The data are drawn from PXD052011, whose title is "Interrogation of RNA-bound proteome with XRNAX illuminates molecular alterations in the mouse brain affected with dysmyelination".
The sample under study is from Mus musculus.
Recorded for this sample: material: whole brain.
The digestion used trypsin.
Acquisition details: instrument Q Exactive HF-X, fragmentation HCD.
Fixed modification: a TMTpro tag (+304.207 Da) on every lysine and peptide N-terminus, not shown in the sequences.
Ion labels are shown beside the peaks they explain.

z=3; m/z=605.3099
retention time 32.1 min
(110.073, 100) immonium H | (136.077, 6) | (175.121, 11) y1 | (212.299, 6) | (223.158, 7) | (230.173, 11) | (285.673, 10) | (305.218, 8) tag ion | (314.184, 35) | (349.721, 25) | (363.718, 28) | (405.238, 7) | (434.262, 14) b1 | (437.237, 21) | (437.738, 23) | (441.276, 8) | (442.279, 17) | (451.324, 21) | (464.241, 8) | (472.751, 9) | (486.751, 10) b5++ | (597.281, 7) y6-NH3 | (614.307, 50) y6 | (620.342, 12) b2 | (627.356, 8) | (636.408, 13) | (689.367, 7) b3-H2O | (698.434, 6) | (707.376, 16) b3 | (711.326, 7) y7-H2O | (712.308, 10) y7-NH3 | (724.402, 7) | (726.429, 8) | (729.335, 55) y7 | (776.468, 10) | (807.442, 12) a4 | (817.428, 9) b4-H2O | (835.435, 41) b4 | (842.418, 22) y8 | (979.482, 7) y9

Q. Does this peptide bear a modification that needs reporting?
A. Yes, the peptide carries deamidation on N7.

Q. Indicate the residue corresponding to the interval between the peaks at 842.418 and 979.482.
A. gap=137.064; residue=histidine (H); residue mass=137.059

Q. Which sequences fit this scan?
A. EWSQHIN(deam)GASHSR
Estimated probability: 99%

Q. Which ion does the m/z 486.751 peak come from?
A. The peak at m/z 486.751 is b5++: the first 5 residues (EWSQH), charge 2+.

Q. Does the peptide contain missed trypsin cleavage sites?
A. Missed sites: 0.